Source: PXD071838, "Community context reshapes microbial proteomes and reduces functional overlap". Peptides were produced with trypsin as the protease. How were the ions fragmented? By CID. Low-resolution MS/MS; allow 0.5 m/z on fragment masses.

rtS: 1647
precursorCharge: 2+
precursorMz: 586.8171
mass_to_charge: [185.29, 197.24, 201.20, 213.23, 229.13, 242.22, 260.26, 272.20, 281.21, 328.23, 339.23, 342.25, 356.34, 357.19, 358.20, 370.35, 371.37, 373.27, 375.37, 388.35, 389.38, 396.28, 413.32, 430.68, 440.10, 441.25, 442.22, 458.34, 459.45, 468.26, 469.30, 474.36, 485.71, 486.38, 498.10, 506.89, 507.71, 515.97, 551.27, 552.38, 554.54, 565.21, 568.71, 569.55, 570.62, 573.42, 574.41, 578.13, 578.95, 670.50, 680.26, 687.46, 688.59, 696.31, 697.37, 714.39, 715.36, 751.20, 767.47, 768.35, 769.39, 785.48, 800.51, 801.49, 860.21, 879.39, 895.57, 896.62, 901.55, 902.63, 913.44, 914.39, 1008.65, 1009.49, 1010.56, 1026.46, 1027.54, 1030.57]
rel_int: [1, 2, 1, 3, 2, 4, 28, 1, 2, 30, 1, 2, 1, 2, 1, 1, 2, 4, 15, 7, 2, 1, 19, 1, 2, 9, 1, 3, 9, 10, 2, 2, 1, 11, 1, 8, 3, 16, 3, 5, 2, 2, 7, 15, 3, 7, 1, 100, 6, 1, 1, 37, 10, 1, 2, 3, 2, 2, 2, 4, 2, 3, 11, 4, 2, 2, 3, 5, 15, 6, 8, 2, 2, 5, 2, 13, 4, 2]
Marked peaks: {"260.26": "y2 +LK", "388.35": "y3 +Q", "459.45": "y4 +A", "573.42": "y5 +N", "687.46": "y6 +N", "800.51": "y7 +L", "901.55": "y8 +T", "515.97": "y9(2+) +E", "373.27": "b4", "486.38": "b5 +L", "714.39": "b7 +NN", "785.48": "b8 +A", "913.44": "b9 +Q", "1026.46": "b10 +L", "242.22": "y2-H2O", "441.25": "y4-H2O", "506.89": "y9-H2O(2+)", "468.26": "b5-H2O", "697.37": "b7-NH3", "767.47": "b8-H2O", "768.35": "b8-NH3", "895.57": "b9-H2O", "896.62": "b9-NH3", "1008.65": "b10-H2O", "1009.49": "b10-NH3", "458.34": "a5", "578.13": "p-H2O(2+)", "389.38": "y3 M+1", "442.22": "y4-H2O M+1", "469.30": "b5-H2O M+1", "574.41": "y5 M+1", "688.59": "y6 M+1", "715.36": "b7 M+1", "769.39": "b8-NH3 M+1", "801.49": "y7 M+1", "902.63": "y8 M+1", "914.39": "b9 M+1", "1010.56": "b10-NH3 M+1", "1027.54": "b10 M+1"}
Leading candidate: AAETLNNAQLK (prob. 0.99)
Mods: none
Precursor error: -0.0 ppm
Share of listed intensity explained: 71%
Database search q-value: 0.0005
Protein: Uncharacterized protein (SAMN02745229_01291, A0A1M5X4R9)
Protein positions: 286-296
Order not fixed by the main ion series: none